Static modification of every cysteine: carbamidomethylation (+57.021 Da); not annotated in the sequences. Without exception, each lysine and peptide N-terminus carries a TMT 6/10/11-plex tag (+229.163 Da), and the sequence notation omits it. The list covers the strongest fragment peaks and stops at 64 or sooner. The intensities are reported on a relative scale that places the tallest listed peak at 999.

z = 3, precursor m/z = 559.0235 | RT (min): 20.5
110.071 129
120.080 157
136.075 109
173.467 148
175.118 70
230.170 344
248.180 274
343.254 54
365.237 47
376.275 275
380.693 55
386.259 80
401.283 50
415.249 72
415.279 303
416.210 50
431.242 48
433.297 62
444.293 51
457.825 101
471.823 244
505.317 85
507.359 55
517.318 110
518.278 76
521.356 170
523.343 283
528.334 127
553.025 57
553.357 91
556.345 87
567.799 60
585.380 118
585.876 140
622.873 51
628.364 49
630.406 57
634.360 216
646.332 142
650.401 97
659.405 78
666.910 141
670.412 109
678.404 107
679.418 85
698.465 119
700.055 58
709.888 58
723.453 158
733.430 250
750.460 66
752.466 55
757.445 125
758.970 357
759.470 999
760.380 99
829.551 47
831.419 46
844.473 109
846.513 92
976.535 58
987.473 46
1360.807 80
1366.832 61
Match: IKEIVEEK, confident, 99%
Mods: only the fixed ones
Chemical formula: C68[13C]12H138N13[15N]3O21
Calculated mass: 1674.0536 Da
Precursor mass error: -2.9 ppm
Share of listed intensity explained: 33%
Backbone bonds with an ion: 6 of 7
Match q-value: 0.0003
Organism: Chaetomium thermophilum
Neutral mass: 1674.049 Da
Peak labels:
| m/z | ion |
|---|---|
| 230.170 | whole tag |
| 343.254 | b1 |
| 376.275 | y1 |
| 415.249 | y5-NH3^2+ |
| 415.279 | b3^2+ |
| 471.823 | b4^2+ |
| 505.317 | y2 |
| 521.356 | b5^2+ |
| 553.025 | parent-H2O^3+ |
| 553.357 | parent-H2O^3+ isotope |
| 585.876 | b6^2+ |
| 634.360 | y3 |
| 650.401 | b7^2+ |
| 666.910 | y7^2+ |
| 733.430 | y4 |
| 829.551 | b3 |
| 846.513 | y5 |

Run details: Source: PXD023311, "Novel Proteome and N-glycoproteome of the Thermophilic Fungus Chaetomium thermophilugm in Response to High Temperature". Sample origin: Thermochaetoides thermophila. Sample conditions: strain: CGMCC 3.17990; material: mycelium; medium: CCM medium; time: 3 days growth; temperature: 30, 50 and 55 °C mixed in one TMT set; fraction: 18. Enzymatic digestion was performed using trypsin. Run on Q Exactive Plus, fragmented with HCD.